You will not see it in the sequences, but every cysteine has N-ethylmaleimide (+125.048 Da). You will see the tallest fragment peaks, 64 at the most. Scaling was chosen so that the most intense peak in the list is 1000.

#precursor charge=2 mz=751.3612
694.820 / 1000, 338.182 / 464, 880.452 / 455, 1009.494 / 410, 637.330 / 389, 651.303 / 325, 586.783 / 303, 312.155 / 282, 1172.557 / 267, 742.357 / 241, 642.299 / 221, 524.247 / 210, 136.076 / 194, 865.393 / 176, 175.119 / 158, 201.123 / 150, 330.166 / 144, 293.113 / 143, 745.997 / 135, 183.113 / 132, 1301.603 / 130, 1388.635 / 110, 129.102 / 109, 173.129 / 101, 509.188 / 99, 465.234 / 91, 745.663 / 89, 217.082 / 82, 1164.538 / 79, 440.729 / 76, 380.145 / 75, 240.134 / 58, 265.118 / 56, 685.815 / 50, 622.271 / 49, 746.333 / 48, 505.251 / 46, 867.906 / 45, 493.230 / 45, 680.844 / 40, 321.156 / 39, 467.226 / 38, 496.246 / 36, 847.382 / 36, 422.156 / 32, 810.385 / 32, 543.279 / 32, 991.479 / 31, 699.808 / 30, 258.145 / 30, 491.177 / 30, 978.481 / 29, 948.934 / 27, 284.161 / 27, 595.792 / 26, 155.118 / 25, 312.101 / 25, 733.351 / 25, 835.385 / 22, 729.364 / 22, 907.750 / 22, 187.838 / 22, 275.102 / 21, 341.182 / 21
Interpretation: ISEYEKDLGEYR, 99%
Modified residues: none
Formula: C66H100N16O24
Theoretical neutral mass: 1500.7096 Da
Precursor error: -1.2 ppm
Cleavages seen: 10 of 11
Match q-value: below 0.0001
Protein match: Kinesin heavy chain (Khc, P17210)
Location: 646-657
Order not fixed by the main ion series: K6-D7
Annotation: 175.119 [y1 +R]; 338.182 [y2 +Y]; 467.226 [y3 +E]; 524.247 [y4 +G]; 637.330 [y5 +L]; 880.452 [y7 +KD]; 440.729 [y7^2+]; 1009.494 [y8 +E]; 505.251 [y8^2+]; 1172.557 [y9 +Y]; 586.783 [y9^2+]; 1301.603 [y10 +E]; 651.303 [y10^2+]; 1388.635 [y11 +S]; 694.820 [y11^2+]; 201.123 [b2 +IS]; 330.166 [b3 +E]; 493.230 [b4 +Y]; 622.271 [b5 +E]; 865.393 [b7 +KD]; 978.481 [b8 +L]; 1164.538 [b10 +GE]; 321.156 [y2-NH3]; 991.479 [y8-H2O]; 496.246 [y8-H2O^2+]; 642.299 [y10-H2O^2+]; 685.815 [y11-H2O^2+]; 183.113 [b2-H2O]; 312.155 [b3-H2O]; 847.382 [b7-H2O]; 173.129 [a2]; 465.234 [a4]; 742.357 [precursor-H2O^2+]; 217.082 [internal SE]; 240.134 [internal EK-H2O]; 258.145 [internal EK]; 265.118 [internal EY-CO]; 275.102 [internal EY-H2O]; 293.113 [internal EY]; 380.145 [internal SEY]; 422.156 [internal EYE]; 509.188 [internal SEYE]; 136.076 [immonium Y]

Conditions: The sample was prepared from Drosophila melanogaster. Experimental condition: strain: S2R+; material: cells; genotype: control knockdown (lacZ dsRNA). The proteins underwent trypsin digestion. The peptide ions were fragmented by HCD; the mass spectrometer was Q Exactive Plus.